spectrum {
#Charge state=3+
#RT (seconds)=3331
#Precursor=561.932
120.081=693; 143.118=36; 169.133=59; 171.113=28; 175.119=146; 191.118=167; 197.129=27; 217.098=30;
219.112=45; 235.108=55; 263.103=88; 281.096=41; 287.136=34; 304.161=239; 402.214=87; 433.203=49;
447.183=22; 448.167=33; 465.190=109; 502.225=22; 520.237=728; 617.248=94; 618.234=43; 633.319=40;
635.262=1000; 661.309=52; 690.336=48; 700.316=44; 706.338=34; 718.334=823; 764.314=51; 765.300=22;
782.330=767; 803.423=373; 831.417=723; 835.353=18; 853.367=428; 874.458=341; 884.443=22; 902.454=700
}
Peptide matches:
1. C(cam)FR(cit)PVGLAFDSEER (0.45)
Peak labels:
- 120.081: imm F
- 143.118: int GL-CO
- 169.133: int PV-CO
- 171.113: int GL
- 175.119: y1
- 191.118: int AF-CO
- 197.129: int PV
- 219.112: int AF
- 235.108: int FD-CO
- 263.103: int FD
- 287.136: y2-NH3
- 304.161: y2
- 402.214: int FR(cit)P
- 433.203: y3
- 447.183: b3-H2O
- 448.167: b3-NH3
- 465.190: b3
- 502.225: y4-H2O
- 520.237: y4
- 617.248: y5-H2O
- 618.234: y5-NH3
- 633.319: a5
- 635.262: y5
- 661.309: b5
- 690.336: a6
- 700.316: b6-H2O
- 718.334: b6
- 764.314: y6-H2O
- 765.300: y6-NH3
- 782.330: y6
- 803.423: a7
- 831.417: b7
- 835.353: y7-H2O
- 853.367: y7
- 874.458: a8
- 884.443: b8-H2O
- 902.454: b8

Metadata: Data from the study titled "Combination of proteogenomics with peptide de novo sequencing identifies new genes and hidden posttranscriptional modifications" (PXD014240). Source organism: Sordaria macrospora. Digestion was done with trypsin.